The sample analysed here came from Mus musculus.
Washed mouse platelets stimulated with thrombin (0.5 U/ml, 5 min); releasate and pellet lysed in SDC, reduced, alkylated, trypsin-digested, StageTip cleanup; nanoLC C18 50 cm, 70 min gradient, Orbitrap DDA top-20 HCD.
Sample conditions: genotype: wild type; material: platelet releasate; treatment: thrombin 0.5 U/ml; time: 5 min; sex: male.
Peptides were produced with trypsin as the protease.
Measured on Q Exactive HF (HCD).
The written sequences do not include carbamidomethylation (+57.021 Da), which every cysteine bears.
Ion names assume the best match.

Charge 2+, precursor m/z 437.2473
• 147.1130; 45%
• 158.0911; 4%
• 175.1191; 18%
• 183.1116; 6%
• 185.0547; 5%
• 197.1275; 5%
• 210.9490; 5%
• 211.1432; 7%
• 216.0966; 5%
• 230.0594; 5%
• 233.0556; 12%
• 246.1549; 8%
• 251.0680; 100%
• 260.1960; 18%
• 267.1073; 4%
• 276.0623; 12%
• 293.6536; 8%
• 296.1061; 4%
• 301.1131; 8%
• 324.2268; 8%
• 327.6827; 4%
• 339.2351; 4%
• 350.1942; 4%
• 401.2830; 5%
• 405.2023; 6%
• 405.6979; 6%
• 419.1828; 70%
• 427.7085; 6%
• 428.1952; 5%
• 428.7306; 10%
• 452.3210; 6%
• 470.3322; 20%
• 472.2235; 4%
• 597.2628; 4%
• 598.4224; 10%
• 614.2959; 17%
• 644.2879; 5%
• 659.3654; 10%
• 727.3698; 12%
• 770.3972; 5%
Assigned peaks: y1 +K 147.1130, y2 +L 260.1960, y4 +PL 470.3322, y5 +K 598.4224, b2 +CD 276.0623, b5 +KPL 614.2959, b6 +L 727.3698, y4-H2O 452.3210, b5-NH3 597.2628, p-NH3++ 428.7306, internal-PLL 324.2268, internal-KPL 339.2351
Best match: CDKPLLK
Confidence: highly likely, 90%
Other contenders: n/a
Modified residues: only the fixed ones
Chemical formula: C38H68N10O11S
Theoretical neutral mass: 872.4790 Da
Explained intensity: 33%
Bonds covered: 4 of 6
Protein match: Albumin (Alb, P07724)
Stretches of unproven order: C1-D2, P4-L5